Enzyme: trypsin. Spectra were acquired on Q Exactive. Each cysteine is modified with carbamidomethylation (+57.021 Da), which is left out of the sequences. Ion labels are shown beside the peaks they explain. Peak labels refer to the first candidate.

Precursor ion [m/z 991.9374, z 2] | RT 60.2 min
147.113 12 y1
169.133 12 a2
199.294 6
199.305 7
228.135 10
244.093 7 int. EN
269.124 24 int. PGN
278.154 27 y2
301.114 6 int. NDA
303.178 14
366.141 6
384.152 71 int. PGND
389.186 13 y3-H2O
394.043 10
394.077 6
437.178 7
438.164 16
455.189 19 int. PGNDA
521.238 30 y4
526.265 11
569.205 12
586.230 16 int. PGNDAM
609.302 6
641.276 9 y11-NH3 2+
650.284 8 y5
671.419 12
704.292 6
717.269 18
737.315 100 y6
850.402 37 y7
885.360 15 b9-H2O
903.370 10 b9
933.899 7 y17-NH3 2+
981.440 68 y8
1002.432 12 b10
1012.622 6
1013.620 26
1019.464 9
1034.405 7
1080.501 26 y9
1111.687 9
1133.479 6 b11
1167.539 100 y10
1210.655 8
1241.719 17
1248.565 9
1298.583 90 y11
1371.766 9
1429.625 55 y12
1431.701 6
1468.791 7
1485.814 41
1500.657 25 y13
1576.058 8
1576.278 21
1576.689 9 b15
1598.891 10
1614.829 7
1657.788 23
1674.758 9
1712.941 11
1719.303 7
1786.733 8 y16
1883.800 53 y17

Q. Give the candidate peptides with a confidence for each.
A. VPGNDAMMSVMISENEMK 99%

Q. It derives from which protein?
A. Uncharacterized protein (TPHV1_300019, A0A0B7GV27, Treponema phagedenis), residues 172 to 189 (shared; other genes: 1).

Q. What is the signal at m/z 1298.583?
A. Assignment for m/z 1298.583: y11, i.e. the last 11 residues (MSVMISENEMK), charge 1+.